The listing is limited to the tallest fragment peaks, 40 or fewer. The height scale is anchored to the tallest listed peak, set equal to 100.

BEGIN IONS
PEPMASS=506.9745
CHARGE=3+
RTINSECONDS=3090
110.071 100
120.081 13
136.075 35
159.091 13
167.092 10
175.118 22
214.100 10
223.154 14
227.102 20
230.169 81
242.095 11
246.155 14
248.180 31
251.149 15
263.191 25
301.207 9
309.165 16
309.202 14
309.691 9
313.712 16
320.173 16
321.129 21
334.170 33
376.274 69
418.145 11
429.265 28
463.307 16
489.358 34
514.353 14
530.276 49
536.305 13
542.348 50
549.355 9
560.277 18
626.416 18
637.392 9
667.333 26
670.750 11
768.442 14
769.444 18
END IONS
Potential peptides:
#1 (+229.16)-NADHLLHLK(+229.16) 98%
Modified residues: a TMT 6/10/11-plex tag on the N-terminus and a TMT 6/10/11-plex tag on K9; Chemical formula: C63[13C]8H117N17[15N]2O17; Calculated mass: 1517.9084 Da; Explained intensity: 45%; Cleavages seen: 5 of 8; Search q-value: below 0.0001; From protein: U3 small nucleolar RNA-associated protein 4 homolog (Utp4, Q8R2N2); Location: 378-386; Species: Mus musculus; Observed mass: 1517.902 Da
Identified fragments: imm. H 110.071, cleaved tag 230.169, y3++ 313.712, b4++ 334.170, y1 376.274, y2 489.358, b3 530.276, y3 626.416, b4 667.333

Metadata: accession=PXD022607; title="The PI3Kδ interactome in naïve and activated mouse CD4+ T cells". The sample is from Mus musculus. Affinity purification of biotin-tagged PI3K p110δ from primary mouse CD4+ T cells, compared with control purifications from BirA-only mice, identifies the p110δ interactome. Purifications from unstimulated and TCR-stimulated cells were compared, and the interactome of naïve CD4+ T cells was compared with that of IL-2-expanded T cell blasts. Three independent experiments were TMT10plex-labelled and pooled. The sample: material: CD4+ T cell blasts; extract: streptavidin affinity purification; mixed: p110δ-AviTag vs control pull-down, unstimulated vs TCR-stimulated. Digestion enzyme: trypsin. The fragmentation method was HCD, and the measurements were made on Q Exactive Plus.